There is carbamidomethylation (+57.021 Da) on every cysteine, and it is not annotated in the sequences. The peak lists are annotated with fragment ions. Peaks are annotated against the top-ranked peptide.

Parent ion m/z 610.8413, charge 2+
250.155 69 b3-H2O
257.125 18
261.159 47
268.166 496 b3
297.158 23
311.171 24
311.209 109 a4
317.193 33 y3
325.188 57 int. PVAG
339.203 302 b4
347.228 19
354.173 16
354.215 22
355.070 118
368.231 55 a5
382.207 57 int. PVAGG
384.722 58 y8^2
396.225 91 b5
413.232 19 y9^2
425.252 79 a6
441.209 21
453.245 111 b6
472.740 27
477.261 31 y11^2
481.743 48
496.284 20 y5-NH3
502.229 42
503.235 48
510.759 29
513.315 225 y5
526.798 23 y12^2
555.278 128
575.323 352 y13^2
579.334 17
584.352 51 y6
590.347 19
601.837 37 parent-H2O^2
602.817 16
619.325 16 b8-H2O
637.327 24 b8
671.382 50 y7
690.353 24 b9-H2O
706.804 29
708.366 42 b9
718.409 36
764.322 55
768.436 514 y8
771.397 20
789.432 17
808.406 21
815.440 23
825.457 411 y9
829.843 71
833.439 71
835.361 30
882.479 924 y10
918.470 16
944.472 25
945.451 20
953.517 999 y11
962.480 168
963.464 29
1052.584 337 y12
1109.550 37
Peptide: APVAGGPSAPVAAR
P(correct): 0.99
Alternative assignments: nothing close
Modifications: none; Intensity explained: 81%; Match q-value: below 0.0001; Protein match: Serine/threonine protein kinase (MXAN_0871, Q1DDZ1); Position in protein: 486-499; Species: Myxococcus xanthus; Precursor neutral mass: 1219.668 Da
Likely co-fragmented peptide: LFEDQKDSIK, charge 2, m/z 611.82; its peaks: b2 261.16, y3 347.23, y5 590.35, y6 718.41, y7 833.44, y8 962.48, y9 1109.55

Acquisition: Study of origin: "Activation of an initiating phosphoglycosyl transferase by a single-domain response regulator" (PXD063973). The sample derives from Myxococcus xanthus DK 1622. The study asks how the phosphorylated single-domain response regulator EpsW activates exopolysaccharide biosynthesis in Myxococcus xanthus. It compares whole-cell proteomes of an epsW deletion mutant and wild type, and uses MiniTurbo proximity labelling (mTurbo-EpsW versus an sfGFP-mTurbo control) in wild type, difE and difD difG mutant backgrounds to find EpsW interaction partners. The sample: strain: DK1622 background; material: cells. Protein digestion was performed with trypsin. Tandem mass spectra were obtained on Orbitrap Exploris 480 by means of HCD fragmentation.